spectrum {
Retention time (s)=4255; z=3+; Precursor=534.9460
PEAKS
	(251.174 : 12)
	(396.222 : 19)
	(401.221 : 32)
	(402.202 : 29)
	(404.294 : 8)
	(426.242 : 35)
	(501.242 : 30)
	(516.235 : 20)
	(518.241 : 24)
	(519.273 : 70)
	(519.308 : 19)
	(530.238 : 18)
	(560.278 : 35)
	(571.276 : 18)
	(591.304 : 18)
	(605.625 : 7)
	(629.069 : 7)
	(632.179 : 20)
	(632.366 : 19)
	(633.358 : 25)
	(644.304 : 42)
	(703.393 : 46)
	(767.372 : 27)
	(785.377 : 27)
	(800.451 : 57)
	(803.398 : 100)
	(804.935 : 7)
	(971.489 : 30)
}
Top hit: DKDMLLSPAINMVR
Posterior probability: 90%
PTMs: none | Theoretical neutral mass: 1601.8269 Da | Intensity explained: 49% | Bond coverage: 4 of 13 | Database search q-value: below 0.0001 | Neutral mass: 1601.816 Da
Interpreted peaks:
396.222 → int(PAIN)
402.202 → b7 2+
519.273 → y4
591.304 → b11-NH3 2+
703.393 → y6
785.377 → b7-H2O
800.451 → y7
803.398 → b7
971.489 → b9

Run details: The sample was taken from Flavobacterium johnsoniae. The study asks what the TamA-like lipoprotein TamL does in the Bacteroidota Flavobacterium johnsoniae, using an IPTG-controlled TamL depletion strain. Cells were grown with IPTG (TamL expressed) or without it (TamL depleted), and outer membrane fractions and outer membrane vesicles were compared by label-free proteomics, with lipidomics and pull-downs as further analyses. Conditions of this sample: medium: CYE medium. Protein digestion was performed with trypsin. Instrument for these spectra: timsTOF Pro.